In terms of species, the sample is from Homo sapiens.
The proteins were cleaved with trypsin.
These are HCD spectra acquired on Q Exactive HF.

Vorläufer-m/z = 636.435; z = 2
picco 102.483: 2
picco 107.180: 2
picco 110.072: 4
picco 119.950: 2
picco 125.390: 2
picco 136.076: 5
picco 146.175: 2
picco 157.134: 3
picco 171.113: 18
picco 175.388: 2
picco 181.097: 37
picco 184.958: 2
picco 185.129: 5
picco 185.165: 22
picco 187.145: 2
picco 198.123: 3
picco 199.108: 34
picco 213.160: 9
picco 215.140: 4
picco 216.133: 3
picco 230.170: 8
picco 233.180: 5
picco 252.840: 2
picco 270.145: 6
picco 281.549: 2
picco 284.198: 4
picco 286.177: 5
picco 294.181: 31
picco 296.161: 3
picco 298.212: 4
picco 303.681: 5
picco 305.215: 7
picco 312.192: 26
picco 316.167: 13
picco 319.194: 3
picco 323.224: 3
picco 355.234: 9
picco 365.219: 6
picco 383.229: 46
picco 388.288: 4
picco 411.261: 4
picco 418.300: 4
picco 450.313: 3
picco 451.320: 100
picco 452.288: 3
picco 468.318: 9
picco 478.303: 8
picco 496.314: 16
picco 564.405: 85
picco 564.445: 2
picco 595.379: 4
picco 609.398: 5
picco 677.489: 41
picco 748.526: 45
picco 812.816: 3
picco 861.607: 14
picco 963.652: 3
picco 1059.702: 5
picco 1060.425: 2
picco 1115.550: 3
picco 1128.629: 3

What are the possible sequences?
VIPTLALLK[TMTpro]
Estimated confidence: 0.99

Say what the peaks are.
157.134 is LA-28 internal, 171.113 is PT-28 internal, 181.097 is PT-18 internal, 185.129 is LA internal, 185.165 is a2, 187.145 is TL-28 internal, 199.108 is PT internal, 213.160 is b2, 215.140 is TL internal, 286.177 is TLA internal, 294.181 is IPT-18 internal, 298.212 is LAL internal, 305.215 is cleaved tag, 312.192 is IPT internal, 383.229 is PTLA internal, 411.261 is b4, 451.320 is y1, 496.314 is PTLAL internal, 564.405 is y2, 595.379 is b6, 609.398 is PTLALL internal, 677.489 is y3, 748.526 is y4, 861.607 is y5, 1059.702 is y7

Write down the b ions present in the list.
b2, b4 and b6.

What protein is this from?
Thioredoxin domain-containing protein 9 (TXNDC9, O14530), residues 142 to 150.

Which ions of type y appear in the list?
y1, y2, y3, y4, y5 and y7.